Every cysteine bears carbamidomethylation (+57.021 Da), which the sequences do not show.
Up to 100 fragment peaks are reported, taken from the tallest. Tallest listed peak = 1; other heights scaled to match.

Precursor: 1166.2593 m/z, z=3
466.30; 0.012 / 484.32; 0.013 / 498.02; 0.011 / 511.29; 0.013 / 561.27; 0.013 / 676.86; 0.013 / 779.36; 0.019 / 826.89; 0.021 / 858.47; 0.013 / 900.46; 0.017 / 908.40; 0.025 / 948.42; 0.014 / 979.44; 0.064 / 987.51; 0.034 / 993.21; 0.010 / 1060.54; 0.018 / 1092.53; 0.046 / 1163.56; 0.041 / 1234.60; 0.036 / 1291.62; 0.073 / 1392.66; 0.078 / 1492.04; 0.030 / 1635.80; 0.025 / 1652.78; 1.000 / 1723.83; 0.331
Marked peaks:
466.30 b5-H2O
484.32 b5
511.29 internal-PATLQ
561.27 internal-PYTGAA
779.36 y5
826.89 y14^2
900.46 b9
908.40 y6
979.44 y7
987.51 b10
1092.53 y8
1163.56 y9
1234.60 y10
1291.62 y11
1392.66 y12
1652.78 y14
1723.83 y15
Candidate: TIVVAETADSPATLQYLAPYTGAALAEYFMYR (prob. 90%)
Mods: none; Formula: C161H242N36O49S; Precursor mass error: +8.2 ppm; Cleavages seen: 13 of 31; Source protein: ATP synthase subunit alpha, chloroplastic (atpA, P56757); Organism: Arabidopsis thaliana; Specificity: one end was not made by the enzyme; Residues whose order the peaks leave open: T1-A5, E6-D9, P11-L17, P19-Y20, Y28-R32

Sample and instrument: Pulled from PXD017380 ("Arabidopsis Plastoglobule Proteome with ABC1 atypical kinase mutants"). Organism(s): Arabidopsis thaliana. Experimental condition: strain: Col-0; time: 2.5 weeks growth; medium: soil, 16 hour photoperiod. Protease used: trypsin. MS used: Q Exactive.